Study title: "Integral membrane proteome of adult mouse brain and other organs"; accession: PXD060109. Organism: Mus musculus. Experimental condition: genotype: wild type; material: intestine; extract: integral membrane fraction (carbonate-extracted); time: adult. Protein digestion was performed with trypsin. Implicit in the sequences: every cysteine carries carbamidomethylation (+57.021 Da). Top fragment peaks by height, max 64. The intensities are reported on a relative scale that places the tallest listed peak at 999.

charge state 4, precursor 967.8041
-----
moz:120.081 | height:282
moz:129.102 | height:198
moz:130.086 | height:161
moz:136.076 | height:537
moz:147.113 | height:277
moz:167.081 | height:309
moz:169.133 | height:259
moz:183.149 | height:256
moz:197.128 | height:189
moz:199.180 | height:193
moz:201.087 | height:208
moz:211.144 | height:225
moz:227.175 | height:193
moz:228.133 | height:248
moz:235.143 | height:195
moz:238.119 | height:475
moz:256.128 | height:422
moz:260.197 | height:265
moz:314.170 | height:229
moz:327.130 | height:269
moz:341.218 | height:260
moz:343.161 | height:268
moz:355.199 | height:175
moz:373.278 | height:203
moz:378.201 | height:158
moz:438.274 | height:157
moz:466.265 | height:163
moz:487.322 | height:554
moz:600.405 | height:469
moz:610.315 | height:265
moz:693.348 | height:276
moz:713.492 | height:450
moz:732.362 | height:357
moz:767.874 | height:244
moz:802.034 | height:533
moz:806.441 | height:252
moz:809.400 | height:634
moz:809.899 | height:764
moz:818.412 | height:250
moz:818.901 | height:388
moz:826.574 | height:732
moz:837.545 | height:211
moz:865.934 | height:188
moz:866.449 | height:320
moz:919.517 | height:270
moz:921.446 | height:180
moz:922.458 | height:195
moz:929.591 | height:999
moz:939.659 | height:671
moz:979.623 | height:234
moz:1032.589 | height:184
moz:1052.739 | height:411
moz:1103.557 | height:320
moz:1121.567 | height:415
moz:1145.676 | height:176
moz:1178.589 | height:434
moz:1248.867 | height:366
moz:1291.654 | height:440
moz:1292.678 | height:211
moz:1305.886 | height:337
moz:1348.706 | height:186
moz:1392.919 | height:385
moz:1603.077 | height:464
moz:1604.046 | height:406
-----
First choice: AELIEHPMSIGLGDATLYVPSAPLSGPVLILILNILK
Certainty: secure
Other candidates: none found
Modifications: none
Monoisotopic mass: 3867.1835 Da
Error: +1.0 ppm
Cleavages seen: 26 of 36
Order taken from the database: A1-E2, I4-H6, P7-M8, S9-I10, L17-V19, P20-S21, P23-L24, P27-V28
Peak identities: {"929.591": "y18++", "809.899": "b16-H2O++ M+1", "826.574": "y7", "939.659": "y8", "809.400": "b16-H2O++", "487.322": "y4", "136.076": "imm Y", "802.034": "y15++", "238.119": "int. PSA-H2O", "600.405": "y5", "1603.077": "y15", "713.492": "y6", "1291.654": "b12", "1178.589": "b11", "256.128": "int. PSA", "1121.567": "b10", "1052.739": "y9", "1392.919": "y13", "1248.867": "y11", "732.362": "b14++", "1305.886": "y12", "1103.557": "b10-H2O", "147.113": "y1", "693.348": "b6", "343.161": "int. GLGD", "260.197": "y2", "341.218": "int. ILN", "169.133": "int. VP-CO", "183.149": "int. PL-CO", "818.412": "b16++", "228.133": "int. LN", "767.874": "b15++", "314.170": "b3", "211.144": "int. PL", "837.545": "y16++", "201.087": "b2", "373.278": "y3", "129.102": "y1-H2O", "922.458": "b8 M+1", "227.175": "int. LI", "199.180": "int. LI-CO", "197.128": "int. VP", "865.934": "b17-H2O++", "1348.706": "b13", "921.446": "b8", "355.199": "int. VPSA", "466.265": "int. PSAPL", "130.086": "y1-NH3", "378.201": "int. TLY"}